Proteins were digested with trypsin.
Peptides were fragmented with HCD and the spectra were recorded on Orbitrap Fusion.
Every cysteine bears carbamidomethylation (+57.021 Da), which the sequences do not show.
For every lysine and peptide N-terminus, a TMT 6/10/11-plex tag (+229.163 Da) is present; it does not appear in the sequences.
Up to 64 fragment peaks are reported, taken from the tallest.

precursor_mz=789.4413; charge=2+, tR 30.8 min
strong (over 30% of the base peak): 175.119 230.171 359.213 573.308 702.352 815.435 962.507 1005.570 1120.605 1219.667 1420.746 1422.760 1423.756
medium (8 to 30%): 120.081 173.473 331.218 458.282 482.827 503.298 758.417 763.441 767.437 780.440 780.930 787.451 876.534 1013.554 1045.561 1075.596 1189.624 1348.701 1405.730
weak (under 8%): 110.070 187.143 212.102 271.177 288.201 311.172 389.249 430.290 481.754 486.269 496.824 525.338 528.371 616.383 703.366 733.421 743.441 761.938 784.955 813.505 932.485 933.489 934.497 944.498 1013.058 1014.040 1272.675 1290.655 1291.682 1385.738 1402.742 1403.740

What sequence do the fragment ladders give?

Precursor record: m/z 789.4413 | charge 2+ | neutral mass 1576.868 Da.

y ladder from the C-terminus, baseline water + proton = 19.018:
y1 175.119: +156.101 = R
y2 288.201: +113.082 = L/I
y3 389.249: +101.048 = T
y4 503.298: +114.049 = N
y5 616.383: +113.085 = L/I
y6 763.441: +147.058 = F
y7 876.534: +113.093 = L/I
y8 1005.570: +129.036 = E
y9 1120.605: +115.035 = D
y10 1219.667: +99.062 = V
Beyond the last y ion, up to the whole peptide (MH+): 358.21 = E with the terminal +229.16

The b ions, taken from the N-terminus, build up from a proton (1.007):
b1 359.213: +358.206 = E with the terminal +229.16
b2 458.282: +99.069 = V
b3 573.308: +115.026 = D
b4 702.352: +129.044 = E
b5 815.435: +113.083 = L/I
b6 962.507: +147.072 = F
b7 1075.596: +113.089 = L/I
b8 1189.624: +114.028 = N
b9 1290.655: +101.031 = T
b10 1403.740: +113.085 = L/I
What is left from the last b ion to MH+ less water: 156.12 = R

This spectrum was matched to EVDEIFINTIR, which has a computed mass of 1576.866 Da. Note that the steps do not separate L from I.

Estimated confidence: secure, 99%
Peak identities: y8 = 1005.570 | b6 = 962.507 | b5 = 815.435 | b3 = 573.308 | b4 = 702.352 | y10 = 1219.667 | b1 = 359.213 | y1 = 175.119 | intact tag = 230.171 | y9 = 1120.605 | parent-H2O++ = 780.440 | parent-NH3++ = 780.930 | b7 = 1075.596 | y7 = 876.534 | imm(F) = 120.081 | b8 = 1189.624 | b2 = 458.282 | a1 = 331.218 | y4 = 503.298 | y6 = 763.441 | b9 = 1290.655 | y2-NH3 = 271.177 | y4-NH3 = 486.269 | y5 = 616.383 | b10 = 1403.740 | b9-H2O = 1272.675 | y2 = 288.201 | b10-H2O = 1385.738 | b6-H2O = 944.498 | a2 = 430.290 | y3 = 389.249